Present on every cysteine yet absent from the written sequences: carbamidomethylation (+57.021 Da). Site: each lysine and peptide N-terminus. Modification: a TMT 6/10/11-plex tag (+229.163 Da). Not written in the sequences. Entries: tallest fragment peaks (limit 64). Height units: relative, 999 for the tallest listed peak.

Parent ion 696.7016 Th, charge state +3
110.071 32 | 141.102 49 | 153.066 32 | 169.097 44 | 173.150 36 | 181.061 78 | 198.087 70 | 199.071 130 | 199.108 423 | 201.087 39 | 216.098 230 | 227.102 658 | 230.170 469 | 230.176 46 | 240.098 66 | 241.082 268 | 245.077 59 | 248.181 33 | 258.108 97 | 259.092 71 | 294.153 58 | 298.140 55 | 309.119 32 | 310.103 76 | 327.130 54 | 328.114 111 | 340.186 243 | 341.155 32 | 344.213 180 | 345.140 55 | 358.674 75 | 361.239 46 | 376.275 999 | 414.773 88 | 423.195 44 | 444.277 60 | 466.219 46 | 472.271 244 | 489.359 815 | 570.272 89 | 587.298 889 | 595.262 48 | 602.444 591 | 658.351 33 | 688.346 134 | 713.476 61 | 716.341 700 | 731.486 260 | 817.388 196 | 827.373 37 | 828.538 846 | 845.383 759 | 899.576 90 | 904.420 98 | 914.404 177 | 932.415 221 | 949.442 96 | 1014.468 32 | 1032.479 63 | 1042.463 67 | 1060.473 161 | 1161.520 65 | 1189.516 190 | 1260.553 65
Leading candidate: NQDEESQEAPELLK
Match confidence: 0.99
Mods: only the fixed ones; Chemical formula: C83[13C]8H148N20[15N]2O33; Theoretical neutral mass: 2087.0788 Da; Matched intensity: 91%; Protein: ATP-binding cassette sub-family F member 1 (ABCF1, Q8NE71); Location: 590-603; Order taken from the database: none
Fragment ions:
mz,ion
141.102,int(AP-CO)
169.097,int(AP)
198.087,int(SQ-H2O)
199.108,int(PE-CO)
201.087,int(EA)
216.098,int(SQ)
227.102,int(PE)
230.170,whole tag
240.098,int(QE-H2O)
241.082,int(EE-H2O)
245.077,int(DE)
258.108,int(QE)
259.092,int(EE)
298.140,int(EAP)
327.130,int(ESQ-H2O)
340.186,int(PEL)
344.213,b1
345.140,int(ESQ)
376.275,y1
414.773,y5^2+
444.277,a2
472.271,b2
489.359,y2
570.272,b3-NH3
587.298,b3
602.444,y3
688.346,a4
713.476,y4-H2O
716.341,b4
731.486,y4
817.388,a5
827.373,b5-H2O
828.538,y5
845.383,b5
899.576,y6
904.420,a6
914.404,b6-H2O
932.415,b6
1032.479,a7
1042.463,b7-H2O
1060.473,b7
1161.520,a8
1189.516,b8
1260.553,b9

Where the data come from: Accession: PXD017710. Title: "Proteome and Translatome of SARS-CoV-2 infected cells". The sample was obtained from Homo sapiens. Recorded for this sample: run type: fraction series; material: cells; fraction: 1. The sample was digested using trypsin. How were the spectra acquired? On Q Exactive HF, using HCD.